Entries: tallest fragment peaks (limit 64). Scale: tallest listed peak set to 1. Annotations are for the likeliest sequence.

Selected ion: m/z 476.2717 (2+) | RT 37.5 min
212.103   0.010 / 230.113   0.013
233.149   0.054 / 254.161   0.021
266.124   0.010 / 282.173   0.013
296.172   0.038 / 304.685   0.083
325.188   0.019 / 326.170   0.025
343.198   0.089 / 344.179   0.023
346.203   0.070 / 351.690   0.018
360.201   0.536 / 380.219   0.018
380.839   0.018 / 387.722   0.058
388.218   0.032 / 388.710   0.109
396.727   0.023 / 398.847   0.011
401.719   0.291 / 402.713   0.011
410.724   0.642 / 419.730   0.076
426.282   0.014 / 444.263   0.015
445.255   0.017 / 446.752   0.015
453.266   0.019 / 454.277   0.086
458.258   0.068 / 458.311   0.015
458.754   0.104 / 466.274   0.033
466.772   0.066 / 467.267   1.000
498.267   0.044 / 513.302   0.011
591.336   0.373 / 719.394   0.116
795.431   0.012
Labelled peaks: 233.149 (y2 +TL), 498.267 (y4 +HQ), 795.431 (y7 +PTV), 254.161 (b2 +RP), 454.277 (b4 +TV), 591.336 (b5 +H), 296.172 (b5++), 719.394 (b6 +Q), 360.201 (b6++), 410.724 (b7++ +T), 343.198 (y3-H2O), 344.179 (y3-NH3), 351.690 (b6-NH3++), 401.719 (b7-H2O++), 426.282 (a4), 467.267 (prec-H2O++), 212.103 (QT-H2O internal), 230.113 (QT internal), 266.124 (HQ internal)
Plausible peptides:
1. RPTVHQTL: almost certain
Modifications: none
Theoretical neutral mass: 950.5298 Da
Intensity explained: 79%
Cleavages seen: 6 of 7
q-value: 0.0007
Protein match: Zinc finger MIZ domain-containing protein 1 (ZMIZ1, Q9ULJ6)
Protein positions: 593-600
Species: Homo sapiens
Precursor neutral mass: 950.529 Da

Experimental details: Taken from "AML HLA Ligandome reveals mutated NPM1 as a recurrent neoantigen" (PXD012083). Taxon: Homo sapiens. Sample details: material: peripheral blood mononuclear cells; clinical group: acute myeloid leukemia; extract: HLA-bound peptides (immunoprecipitation). No protease step here; the peptides were measured undigested. The data were collected using CID fragmentation.